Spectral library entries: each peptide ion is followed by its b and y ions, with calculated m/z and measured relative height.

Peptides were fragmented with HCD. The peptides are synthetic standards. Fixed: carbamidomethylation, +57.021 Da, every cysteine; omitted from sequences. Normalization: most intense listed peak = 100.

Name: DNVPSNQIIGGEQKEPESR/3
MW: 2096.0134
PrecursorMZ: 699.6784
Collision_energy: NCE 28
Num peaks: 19
175.119 1 y1
230.077 65 b2
262.151 4 y2
329.146 9 b3
488.246 10 y4
558.768 5 y10++
615.310 4 y11++
617.289 3 y5
671.852 3 y12++
735.881 2 y13++
745.384 2 y6
792.902 5 y14++
836.418 10 y15++
873.442 1 y7
884.945 100 y16++
934.479 3 y17++
1059.506 1 y9
1116.528 6 y10
1229.612 4 y11

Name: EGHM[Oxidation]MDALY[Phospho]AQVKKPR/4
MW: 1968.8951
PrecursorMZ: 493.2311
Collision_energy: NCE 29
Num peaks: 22
175.119 8 y1
187.071 1 b2
272.172 20 y2
314.219 1 y5++
324.130 2 b3
357.190 4 y8+++
359.120 4 b6++
378.248 2 y6++
394.639 4 b7++
394.885 21 y9+++
400.267 8 y3
413.767 17 y7++
418.564 4 y10+++
528.362 12 y4
535.281 100 y8++
591.823 85 y9++
614.291 2 y15+++
627.342 10 y10++
684.855 7 y11++
717.233 5 b6
788.270 4 b7
826.526 2 y7

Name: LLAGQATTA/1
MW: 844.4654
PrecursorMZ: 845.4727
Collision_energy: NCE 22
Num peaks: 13
227.175 5 b2
292.150 3 y3
298.213 8 b3
355.234 3 b4
363.187 3 y4
483.293 53 b5
491.246 12 y5
548.267 32 y6
554.330 100 b6
619.305 58 y7
655.377 82 b7
732.389 4 y8
756.425 59 b8

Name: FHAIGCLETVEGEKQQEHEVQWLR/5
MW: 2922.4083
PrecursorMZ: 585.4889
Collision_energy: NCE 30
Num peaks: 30
175.119 18 y1
285.135 35 b2
288.203 4 y2
343.658 4 b6++
356.172 34 b3
400.200 3 b7++
469.256 19 b4
474.282 11 y3
484.259 14 y7++
526.277 28 b5
556.281 17 y13+++
599.296 44 y14+++
602.341 21 y4
632.318 38 y15+++
666.001 85 y16+++
676.839 11 y10++
686.308 100 b6
701.409 26 y5
709.015 55 y17+++
740.886 25 y11++
746.710 14 y18+++
799.392 28 b7
830.452 26 y6
833.918 57 y13++
898.440 61 y14++
928.435 5 b8
947.974 16 y15++
967.511 16 y7
998.498 11 y16++
1096.553 4 y8

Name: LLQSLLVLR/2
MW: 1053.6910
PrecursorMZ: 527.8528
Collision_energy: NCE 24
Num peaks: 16
175.119 4 y1
227.175 46 b2
288.203 14 y2
355.234 19 b3
387.271 19 y3
414.769 44 y7++
442.266 5 b4
471.311 14 y8++
500.355 33 y4
555.350 6 b5
613.440 14 y5
668.434 3 b6
700.472 67 y6
767.503 2 b7
828.530 100 y7
941.614 6 y8

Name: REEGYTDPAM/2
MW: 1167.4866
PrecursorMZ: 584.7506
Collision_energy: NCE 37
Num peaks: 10
150.058 16 y1
221.095 5 y2
286.151 2 b2
318.148 14 y3
415.194 5 b3
472.215 9 b4
635.278 11 b5
736.326 7 b6
851.353 100 b7
1019.443 5 b9

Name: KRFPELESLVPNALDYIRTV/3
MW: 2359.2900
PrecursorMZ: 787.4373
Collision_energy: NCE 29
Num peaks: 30
219.134 1 y2
375.235 5 y3
386.229 1 b6++
432.272 1 b3
450.751 6 b7++
488.319 4 y4
494.267 17 b8++
532.790 2 y9++
550.809 57 b9++
581.317 82 y10++
600.343 53 b10++
630.851 8 y11++
648.869 2 b11++
651.382 15 y5
658.367 4 b5
705.891 1 b12++
741.409 6 b13++
766.409 24 y6
771.451 4 b6
797.951 2 b14++
855.465 1 b15++
879.493 15 y7
900.494 6 b7
950.531 13 y8
987.526 4 b8
1064.573 10 y9
1100.610 14 b9
1161.626 100 y10
1199.678 35 b10
1260.695 3 y11

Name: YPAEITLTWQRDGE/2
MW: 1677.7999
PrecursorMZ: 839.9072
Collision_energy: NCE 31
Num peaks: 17
261.123 47 b2
332.160 27 b3
461.203 62 b4
476.210 21 y4
574.287 18 b5
604.269 21 y5
675.335 10 b6
758.376 28 y13++
788.419 4 b7
790.348 43 y6
891.396 67 y7
1004.480 39 y8
1105.527 100 y9
1218.611 43 y10
1347.654 30 y11
1418.691 36 y12
1515.744 5 y13

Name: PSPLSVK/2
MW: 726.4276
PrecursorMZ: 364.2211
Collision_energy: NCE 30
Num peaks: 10
147.113 33 y1
185.092 40 b2
246.181 12 y2
272.179 23 y5++
333.213 45 y3
395.229 3 b4
446.297 18 y4
482.261 5 b5
543.350 100 y5
630.382 71 y6

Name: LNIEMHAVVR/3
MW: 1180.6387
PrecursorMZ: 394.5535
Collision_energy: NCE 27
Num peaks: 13
175.119 33 y1
228.134 87 b2
274.187 17 y2
291.180 97 y5++
356.700 80 y6++
373.256 34 y3
421.221 63 y7++
444.293 100 y4
477.763 96 y8++
534.785 90 y9++
581.352 90 y5
712.392 99 y6
841.435 93 y7

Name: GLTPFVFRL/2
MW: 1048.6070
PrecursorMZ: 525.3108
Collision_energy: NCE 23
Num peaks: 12
132.102 16 y1
171.113 18 b2
272.160 31 b3
389.734 100 y6++
435.271 8 y3
440.258 53 y7++
459.763 10 b8++
534.340 7 y4
681.408 11 y5
778.461 93 y6
879.509 11 y7
918.520 24 b8

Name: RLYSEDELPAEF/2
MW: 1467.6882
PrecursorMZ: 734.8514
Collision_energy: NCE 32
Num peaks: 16
166.086 15 y1
295.129 8 y2
366.166 3 y3
433.256 3 b3
447.204 2 b7++
463.219 38 y4
503.746 2 b8++
520.288 1 b4
552.272 2 b9++
576.303 1 y5
649.330 5 b5
764.357 25 b6
893.400 89 b7
1006.484 100 b8
1174.574 18 b10
1303.616 7 b11

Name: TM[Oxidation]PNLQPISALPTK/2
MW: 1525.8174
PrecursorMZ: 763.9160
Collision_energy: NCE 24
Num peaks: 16
249.090 40 b2
345.213 14 y3
458.297 2 y4
460.186 2 b4
529.334 1 y5
573.270 6 b5
616.366 3 y6
639.874 100 y12++
701.329 8 b6
713.392 3 y13++
826.503 33 y8
954.562 10 y9
1067.646 5 y10
1181.689 2 y11
1182.619 4 b11
1278.742 58 y12

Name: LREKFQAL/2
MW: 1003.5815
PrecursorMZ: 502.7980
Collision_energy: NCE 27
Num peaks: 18
132.102 24 y1
203.139 33 y2
264.169 1 b4++
270.192 11 b2
331.198 7 y3
337.703 6 b5++
399.235 11 b3
401.732 26 b6++
437.251 100 b7++
446.256 68 y7++
478.266 6 y4
527.330 27 b4
606.361 2 y5
674.398 31 b5
735.404 7 y6
802.457 47 b6
873.494 11 b7
891.505 7 y7